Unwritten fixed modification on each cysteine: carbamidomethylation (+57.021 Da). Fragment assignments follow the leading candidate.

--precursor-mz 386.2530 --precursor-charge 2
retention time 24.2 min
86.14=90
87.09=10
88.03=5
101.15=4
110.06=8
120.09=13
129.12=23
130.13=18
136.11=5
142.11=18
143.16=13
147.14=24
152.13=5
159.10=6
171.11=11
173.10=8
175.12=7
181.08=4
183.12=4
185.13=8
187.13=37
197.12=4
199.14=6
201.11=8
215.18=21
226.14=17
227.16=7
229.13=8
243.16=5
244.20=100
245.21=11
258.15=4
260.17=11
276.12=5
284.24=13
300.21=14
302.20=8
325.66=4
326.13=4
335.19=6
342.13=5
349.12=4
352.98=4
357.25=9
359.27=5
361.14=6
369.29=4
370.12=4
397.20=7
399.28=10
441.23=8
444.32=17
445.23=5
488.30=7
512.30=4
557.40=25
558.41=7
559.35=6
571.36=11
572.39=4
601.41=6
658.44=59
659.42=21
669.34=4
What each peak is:
147.14,y_1
260.17,y_2
359.27,y_3
488.30,y_4
601.41,y_5
658.44,y_6
171.11,b_2
284.24,b_3
512.30,b_5
129.12,y_1-18
243.16,y_2-17
659.42,y_6 iso1
Possible sequences:
1. LGIEVLK, 0.95
Mods: none | Molecular formula: C36H66N8O10 | Calculated mass: 770.4902 Da | Explained intensity: 23% | Bond coverage: 6 of 6 | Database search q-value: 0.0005 | Protein match: Small ribosomal subunit protein uS8 (rps8, A9A5I0) | Location: 33-39 | Protein's organism: Nitrosopumilus maritimus | Observed mass: 770.491 Da

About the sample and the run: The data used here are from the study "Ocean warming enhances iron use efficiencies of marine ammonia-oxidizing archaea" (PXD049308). The specimen is from Nitrosopumilus maritimus SCM1. Proteins were proteolysed with trypsin. Run on Orbitrap Fusion. Low-resolution MS/MS; allow 0.5 m/z on fragment masses.